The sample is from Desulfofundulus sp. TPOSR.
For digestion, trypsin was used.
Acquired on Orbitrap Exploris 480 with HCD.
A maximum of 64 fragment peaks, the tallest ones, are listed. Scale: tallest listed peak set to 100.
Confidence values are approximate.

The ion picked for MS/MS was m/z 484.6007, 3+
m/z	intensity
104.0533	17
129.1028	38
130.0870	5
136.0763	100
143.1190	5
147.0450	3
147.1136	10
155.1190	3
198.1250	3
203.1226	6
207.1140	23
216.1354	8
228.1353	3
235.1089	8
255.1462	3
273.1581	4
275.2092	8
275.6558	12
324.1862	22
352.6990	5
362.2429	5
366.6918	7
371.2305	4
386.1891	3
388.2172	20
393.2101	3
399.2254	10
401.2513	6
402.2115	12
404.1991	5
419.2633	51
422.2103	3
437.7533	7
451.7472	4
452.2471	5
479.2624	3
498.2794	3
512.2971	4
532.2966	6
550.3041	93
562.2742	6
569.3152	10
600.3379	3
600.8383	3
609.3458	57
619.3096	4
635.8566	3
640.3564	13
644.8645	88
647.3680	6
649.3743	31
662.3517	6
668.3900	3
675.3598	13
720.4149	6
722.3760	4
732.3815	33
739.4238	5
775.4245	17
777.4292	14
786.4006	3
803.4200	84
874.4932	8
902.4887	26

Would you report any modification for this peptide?
None to report.

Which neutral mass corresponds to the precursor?
It is 1450.780 Da, since (m/z − 1.00728) × 3 gives that value.

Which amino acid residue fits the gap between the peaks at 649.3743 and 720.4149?
Peak-to-peak difference 71.0406; matches alanine (A), residue mass 71.0371.

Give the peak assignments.
y1 +K at 147.1136, y2 +K at 275.2092, y3 +S at 362.2429, y4 +G at 419.2633, y5 +M at 550.3041, y5++ at 275.6558, y6 +V at 649.3743, y7 +A at 720.4149, y8 +G at 777.4292, y13++ at 609.3458, y14++ +A at 644.8645, b2 +YA at 235.1089, b6 at 562.2742, b7 +L at 675.3598, b8 +G at 732.3815, b8++ at 366.6918, b9 +A at 803.4200, b9++ at 402.2115, b10 +V at 902.4887, b10++ at 451.7472, y1-H2O at 129.1028, y1-NH3 at 130.0870, y4-H2O at 401.2513, y5-H2O at 532.2966, y13-H2O++ at 600.3379, y13-NH3++ at 600.8383, y14-H2O++ at 635.8566, b9-NH3 at 786.4006, b9-H2O++ at 393.2101, a2 at 207.1140, a7 at 647.3680, a9 at 775.4245, a10 at 874.4932, internal SK-H2O at 198.1250, internal SK at 216.1354, internal GGL at 228.1353, internal GSK-H2O at 255.1462, internal GSK at 273.1581, internal MGSK at 404.1991, immonium M at 104.0533, immonium Y at 136.0763

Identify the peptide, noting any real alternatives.
YAGRGGLGAVMGSKK (99%)

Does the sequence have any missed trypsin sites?
2; cleavage was missed after R4 and K14.